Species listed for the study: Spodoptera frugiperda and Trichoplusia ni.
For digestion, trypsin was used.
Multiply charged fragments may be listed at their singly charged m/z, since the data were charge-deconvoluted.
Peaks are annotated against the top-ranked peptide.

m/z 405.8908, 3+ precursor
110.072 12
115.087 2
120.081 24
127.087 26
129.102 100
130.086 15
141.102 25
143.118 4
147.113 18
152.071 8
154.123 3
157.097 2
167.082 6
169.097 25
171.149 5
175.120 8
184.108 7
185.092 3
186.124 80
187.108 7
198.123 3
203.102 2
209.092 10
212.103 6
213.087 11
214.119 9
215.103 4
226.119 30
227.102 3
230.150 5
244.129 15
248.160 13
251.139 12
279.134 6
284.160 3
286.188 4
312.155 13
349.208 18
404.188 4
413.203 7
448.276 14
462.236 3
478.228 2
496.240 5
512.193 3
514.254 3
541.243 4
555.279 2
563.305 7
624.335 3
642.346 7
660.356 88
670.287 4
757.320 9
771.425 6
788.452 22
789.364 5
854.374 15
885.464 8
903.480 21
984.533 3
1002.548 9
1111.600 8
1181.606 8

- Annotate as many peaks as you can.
  129.102 y1-H2O, 130.086 y1-NH3, 147.113 y1, 185.092 internal PD-CO, 186.124 a2, 187.108 internal VD-CO, 203.102 internal TT, 213.087 internal PD, 214.119 b2, 215.103 internal VD, 230.150 y2-H2O, 244.129 internal DK, 248.160 y2, 312.155 internal PDV, 349.208 y3, 413.203 internal PDVT, 448.276 y4, 514.254 internal PDVTT, 563.305 y5, 642.346 y6-H2O, 660.356 y6, 771.425 y7-NH3, 788.452 y7, 885.464 y8-H2O, 903.480 y8, 984.533 y9-H2O, 1002.548 y9

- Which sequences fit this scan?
  NVVDKPDVTTK
Estimated confidence: 0.99

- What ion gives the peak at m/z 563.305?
  The ion y5 gives the peak at m/z 563.305; it corresponds to the last 5 residues (DVTTK), charge 1+.

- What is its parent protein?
  Serine/arginine repetitive matrix protein 2 (LOC118270277, A0A9R0EKP6, Spodoptera frugiperda), residues 1605 to 1615 (not unique: other genes encoding it, 1).

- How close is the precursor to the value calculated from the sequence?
  Computed m/z 405.8908, giving -0.1 ppm error.

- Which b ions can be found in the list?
  b2.